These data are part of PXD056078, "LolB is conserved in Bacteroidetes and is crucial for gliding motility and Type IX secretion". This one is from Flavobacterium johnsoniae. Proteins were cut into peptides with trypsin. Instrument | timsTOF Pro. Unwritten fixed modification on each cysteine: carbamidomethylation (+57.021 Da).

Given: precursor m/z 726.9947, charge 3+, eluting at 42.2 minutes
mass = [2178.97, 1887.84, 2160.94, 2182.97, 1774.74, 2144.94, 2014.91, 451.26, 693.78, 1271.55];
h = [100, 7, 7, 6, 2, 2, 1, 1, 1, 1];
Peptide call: YQISNLDLNGDDQVDYLR, carrying a potassium ion in place of a proton (+37.956 Da) at an undetermined site
P(correct): 40%
Other contenders: nothing close
Observed mass: 2177.962 Da
What each peak is: y3 (451.26) | b11 (1271.55) | y15 (1774.74) | y16 (1887.84) | prec (2178.97)